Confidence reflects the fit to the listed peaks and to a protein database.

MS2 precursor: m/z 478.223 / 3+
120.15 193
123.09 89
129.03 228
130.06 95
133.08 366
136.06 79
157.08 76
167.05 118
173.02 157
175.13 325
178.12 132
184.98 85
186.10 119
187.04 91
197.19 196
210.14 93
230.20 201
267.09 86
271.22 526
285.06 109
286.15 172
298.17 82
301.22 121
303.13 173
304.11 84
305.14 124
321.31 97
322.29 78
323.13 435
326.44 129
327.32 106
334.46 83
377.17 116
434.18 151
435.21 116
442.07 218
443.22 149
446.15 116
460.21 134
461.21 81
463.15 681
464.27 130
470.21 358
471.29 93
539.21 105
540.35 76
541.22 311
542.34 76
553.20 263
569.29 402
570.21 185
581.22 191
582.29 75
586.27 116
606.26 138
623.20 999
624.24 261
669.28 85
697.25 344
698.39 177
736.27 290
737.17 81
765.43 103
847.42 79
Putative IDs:
1. (+57.02)-GAHFVQLC(+57.02)C(+57.02)QR (more likely than not)
2. GAH(+57.02)FVQLC(+57.02)C(+57.02)QR (less likely)
Assigned peaks, assuming the first: 175.13 y1 +R, 303.13 y2 +Q, 463.15 y3 +C(+57.02), 623.20 y4 +C(+57.02), 736.27 y5 +L, 186.10 b2 +(+57.02)-GA, 323.13 b3 +H, 470.21 b4 +F, 569.29 b5 +V, 697.25 b6 +Q, 157.08 y1-H2O, 286.15 y2-NH3, 446.15 y3-NH3, 847.42 y6-NH3, 305.14 b3-H2O, 285.06 b5(2+) or y2-H2O, 120.15 F immonium, 464.27 y3 iso1, 471.29 b4 iso1, 570.21 b5 iso1, 698.39 b6 iso1, 737.17 y5 iso1

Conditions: The origin of the sample is Rattus norvegicus. The sample: strain: Sprague-Dawley; material: brain lysate pull-down; extract: streptavidin pull-down, in-gel tryptic digest. The digestion used trypsin. Mass spectrometer: Orbitrap Fusion Lumos. Fragmentation method: HCD. Fragment masses are of low resolution, good to about 0.5 m/z.